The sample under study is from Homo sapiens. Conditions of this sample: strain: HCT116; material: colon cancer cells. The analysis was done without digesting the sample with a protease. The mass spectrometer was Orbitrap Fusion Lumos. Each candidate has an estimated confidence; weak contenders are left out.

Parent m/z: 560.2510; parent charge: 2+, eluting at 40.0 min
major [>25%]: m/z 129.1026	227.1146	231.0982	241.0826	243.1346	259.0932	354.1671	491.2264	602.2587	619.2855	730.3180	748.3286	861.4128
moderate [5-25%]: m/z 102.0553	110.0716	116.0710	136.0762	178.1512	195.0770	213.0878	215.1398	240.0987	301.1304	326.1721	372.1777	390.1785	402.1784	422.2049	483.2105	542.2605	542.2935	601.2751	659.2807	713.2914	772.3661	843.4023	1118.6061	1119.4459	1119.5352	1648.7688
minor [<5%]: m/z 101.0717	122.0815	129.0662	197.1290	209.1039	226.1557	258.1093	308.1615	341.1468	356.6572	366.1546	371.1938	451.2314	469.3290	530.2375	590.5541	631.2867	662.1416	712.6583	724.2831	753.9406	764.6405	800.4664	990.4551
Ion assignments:
y2	227.1146
y3	390.1785
y4	491.2264
y5	619.2855
y6	748.3286
y7	861.4128
y8	990.4551
b2	259.0932
b3	372.1777
y2-H2O	209.1039
y5-H2O	601.2751
y5-NH3	602.2587
y6-NH3++	366.1546
y7-H2O	843.4023
y7-H2O++	422.2049
b2-H2O	241.0826
b3-H2O	354.1671
b4-H2O	483.2105
a1	102.0553
a2	231.0982
internal EL-CO	215.1398
internal EQ-H2O	240.0987
internal EL	243.1346
internal EQ	258.1093
internal YH	301.1304
internal LEQ	371.1938
internal TYH	402.1784
internal QTYH	530.2375
imm Q	101.0717
imm H	110.0716
imm Y	136.0762
Top candidate: EELEQTYHA 0.99
Chemical formula: C48H70N12O19
Calculated mass: 1118.4880 Da
Precursor mass error: -0.5 ppm
Explained intensity: 70%
Organism: Homo sapiens
Neutral mass: 1118.487 Da
Order not shown by the fragments: H8-A9